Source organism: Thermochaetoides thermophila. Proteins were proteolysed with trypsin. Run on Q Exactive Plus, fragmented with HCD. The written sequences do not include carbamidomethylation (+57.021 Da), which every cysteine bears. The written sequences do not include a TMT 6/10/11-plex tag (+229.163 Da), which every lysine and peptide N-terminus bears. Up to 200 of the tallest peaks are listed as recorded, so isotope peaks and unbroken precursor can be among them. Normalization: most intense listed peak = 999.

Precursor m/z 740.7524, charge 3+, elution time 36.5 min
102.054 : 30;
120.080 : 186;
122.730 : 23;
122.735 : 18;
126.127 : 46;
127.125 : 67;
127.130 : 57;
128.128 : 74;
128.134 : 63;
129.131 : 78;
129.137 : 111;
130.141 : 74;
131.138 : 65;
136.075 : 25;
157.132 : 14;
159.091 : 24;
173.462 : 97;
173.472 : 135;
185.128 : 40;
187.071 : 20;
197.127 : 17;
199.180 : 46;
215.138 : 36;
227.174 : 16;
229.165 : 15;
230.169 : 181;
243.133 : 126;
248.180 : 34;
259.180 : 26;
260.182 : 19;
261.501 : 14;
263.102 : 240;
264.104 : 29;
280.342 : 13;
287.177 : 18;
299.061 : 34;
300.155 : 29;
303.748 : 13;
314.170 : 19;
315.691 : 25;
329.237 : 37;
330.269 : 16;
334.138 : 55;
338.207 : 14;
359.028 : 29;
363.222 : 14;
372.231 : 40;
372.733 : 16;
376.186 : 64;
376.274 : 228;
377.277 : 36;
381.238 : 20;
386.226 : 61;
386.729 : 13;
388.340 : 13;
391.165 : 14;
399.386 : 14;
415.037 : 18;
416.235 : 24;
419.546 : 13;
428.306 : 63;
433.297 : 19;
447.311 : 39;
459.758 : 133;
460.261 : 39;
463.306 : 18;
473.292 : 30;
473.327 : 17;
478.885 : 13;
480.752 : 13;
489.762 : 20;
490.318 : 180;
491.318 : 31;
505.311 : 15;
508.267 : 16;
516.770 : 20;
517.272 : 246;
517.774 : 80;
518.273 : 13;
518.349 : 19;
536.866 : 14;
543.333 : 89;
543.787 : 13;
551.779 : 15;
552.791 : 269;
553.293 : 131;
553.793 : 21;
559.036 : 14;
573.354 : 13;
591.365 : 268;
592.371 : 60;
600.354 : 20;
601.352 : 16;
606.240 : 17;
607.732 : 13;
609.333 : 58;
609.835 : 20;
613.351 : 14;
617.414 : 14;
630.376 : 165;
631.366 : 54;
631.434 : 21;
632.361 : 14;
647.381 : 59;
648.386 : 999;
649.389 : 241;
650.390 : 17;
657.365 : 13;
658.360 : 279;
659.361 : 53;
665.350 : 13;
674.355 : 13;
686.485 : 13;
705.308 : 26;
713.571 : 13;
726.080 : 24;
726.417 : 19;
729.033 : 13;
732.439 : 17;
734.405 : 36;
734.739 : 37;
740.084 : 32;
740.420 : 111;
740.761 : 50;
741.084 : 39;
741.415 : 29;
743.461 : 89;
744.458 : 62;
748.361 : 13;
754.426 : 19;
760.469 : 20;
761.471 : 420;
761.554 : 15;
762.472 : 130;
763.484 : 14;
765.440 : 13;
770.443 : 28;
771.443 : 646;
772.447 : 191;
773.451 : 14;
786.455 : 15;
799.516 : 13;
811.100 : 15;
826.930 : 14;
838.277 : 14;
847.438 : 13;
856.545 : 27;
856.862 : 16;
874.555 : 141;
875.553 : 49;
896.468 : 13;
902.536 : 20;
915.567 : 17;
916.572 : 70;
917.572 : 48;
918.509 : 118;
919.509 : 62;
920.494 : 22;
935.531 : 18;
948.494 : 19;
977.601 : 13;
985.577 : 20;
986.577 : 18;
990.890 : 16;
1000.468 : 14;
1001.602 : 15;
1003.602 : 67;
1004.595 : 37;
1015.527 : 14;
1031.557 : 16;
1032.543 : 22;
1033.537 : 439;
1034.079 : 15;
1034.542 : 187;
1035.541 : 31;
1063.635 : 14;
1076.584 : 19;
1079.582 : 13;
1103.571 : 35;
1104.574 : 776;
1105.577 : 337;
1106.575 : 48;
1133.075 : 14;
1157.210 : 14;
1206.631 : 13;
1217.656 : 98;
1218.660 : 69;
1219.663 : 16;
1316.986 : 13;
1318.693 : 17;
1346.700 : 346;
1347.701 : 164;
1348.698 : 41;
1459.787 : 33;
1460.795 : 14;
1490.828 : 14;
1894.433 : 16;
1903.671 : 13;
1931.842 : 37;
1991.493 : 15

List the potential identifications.
VVN[Deamidated]DIFDALEIIGTNK (high, 99%)

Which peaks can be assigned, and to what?
immonium E 102.054, immonium F 120.080, reporter ion 126.127, reporter ion 127.125, reporter ion 127.130, reporter ion 128.128, reporter ion 128.134, reporter ion 129.131, reporter ion 129.137, reporter ion 130.141, reporter ion 131.138, internal AL-CO 157.132, internal AL 185.128, internal DA 187.071, internal II-CO 199.180, internal LE-CO 215.138, internal II 227.174, intact tag 230.169, internal LE 243.133, internal FD 263.102, internal FD iso1 264.104, internal DAL 300.155, internal ALE 314.170, y4-H2O++ 315.691, b1+ 329.237, internal FDA 334.138, y5-H2O++ 372.231, y5-H2O++ iso1 372.733, internal DIF 376.186, y1+ 376.274, y1+ iso1 377.277, y5++ 381.238, b2+ 428.306, y2-NH3+ 473.292, y2+ 490.318, y2+ iso1 491.318, b3+ 543.333, y3-H2O+ 573.354, y3+ 591.365, y3+ iso1 592.371, y4-H2O+ 630.376, y4+ 648.386, y4+ iso1 649.389, y4+ iso2 650.390, b4+ 658.360, b4+ iso1 659.361, y5-H2O+ 743.461, y5+ 761.471, y5+ iso1 762.472, b5+ 771.443, b5+ iso1 772.447, b5+ iso2 773.451, y6-H2O+ 856.545, y6+ 874.555, y6+ iso1 875.553, b6+ 918.509, b6+ iso1 919.509, y7-H2O+ 985.577, y7-H2O+ iso1 986.577, y7+ 1003.602, b7-H2O+ 1015.527, b7+ 1033.537, b7+ iso1 1034.542, b7+ iso2 1035.541, a8+ 1076.584, b8+ 1104.574, b8+ iso1 1105.577, b8+ iso2 1106.575, b9+ 1217.656, b9+ iso1 1218.660, b9+ iso2 1219.663, b10+ 1346.700, b10+ iso1 1347.701, b10+ iso2 1348.698, b11+ 1459.787, b11+ iso1 1460.795